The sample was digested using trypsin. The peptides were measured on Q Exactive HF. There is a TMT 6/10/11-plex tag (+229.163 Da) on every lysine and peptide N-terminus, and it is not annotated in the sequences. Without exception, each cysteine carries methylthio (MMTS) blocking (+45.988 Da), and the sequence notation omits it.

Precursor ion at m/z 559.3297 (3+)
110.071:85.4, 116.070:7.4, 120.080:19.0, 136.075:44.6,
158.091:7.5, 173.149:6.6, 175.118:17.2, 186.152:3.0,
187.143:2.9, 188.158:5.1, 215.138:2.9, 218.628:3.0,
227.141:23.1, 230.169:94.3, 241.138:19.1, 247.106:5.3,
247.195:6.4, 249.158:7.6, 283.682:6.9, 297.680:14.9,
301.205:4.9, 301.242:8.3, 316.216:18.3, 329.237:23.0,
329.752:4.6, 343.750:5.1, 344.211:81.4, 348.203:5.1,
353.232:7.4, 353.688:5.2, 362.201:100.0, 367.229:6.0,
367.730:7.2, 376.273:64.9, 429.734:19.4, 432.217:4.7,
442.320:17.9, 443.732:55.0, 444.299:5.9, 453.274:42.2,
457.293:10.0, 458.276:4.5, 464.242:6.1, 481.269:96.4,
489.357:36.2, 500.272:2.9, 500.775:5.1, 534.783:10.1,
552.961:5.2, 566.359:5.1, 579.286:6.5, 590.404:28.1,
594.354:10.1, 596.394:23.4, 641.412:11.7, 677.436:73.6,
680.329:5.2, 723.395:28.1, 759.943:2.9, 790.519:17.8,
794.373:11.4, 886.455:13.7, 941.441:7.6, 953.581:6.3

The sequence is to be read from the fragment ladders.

Precursor m/z 559.3297 at 3+ works out to 1674.967 Da neutral mass.

Reading the y ions from the C-terminus, with water plus a proton (19.018) as the start:
y1 376.273: +357.255 = K(+229.16)
y2 489.357: +113.084 = L/I
y3 590.404: +101.047 = T
y4 677.436: +87.032 = S
y5 790.519: +113.083 = L/I
y6 953.581: +163.062 = Y
Step from the final y ion to the whole peptide (MH+): 722.39 = a gap (residues unknown)

b series, N-terminal end first, starting from the mass of a proton (1.007):
b1 344.211: +343.204 = N with the terminal +229.16
b2 481.269: +137.058 = H
b3 594.354: +113.085 = L/I
b4 723.395: +129.041 = E
b5 886.455: +163.060 = Y

For the matched peptide, NHLEYLSTLK, the calculated mass is 1674.971 Da. The steps do not tell L from I, so the letters chosen there are not shown by the ladders.

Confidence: very high
Labelled peaks: 110.071 immonium H; 136.075 immonium Y; 187.143 internal TL-CO; 215.138 internal TL; 230.169 intact tag; 241.138 b2^2; 297.680 b3^2; 316.216 a1; 344.211 b1; 353.688 b4-NH3^2; 362.201 b4^2; 376.273 y1; 443.732 b5^2; 453.274 a2; 464.242 b2-NH3; 481.269 b2; 489.357 y2; 500.272 b6^2; 534.783 b7-H2O^2; 566.359 a3; 590.404 y3; 594.354 b3; 677.436 y4; 723.395 b4; 790.519 y5; 886.455 b5; 953.581 y6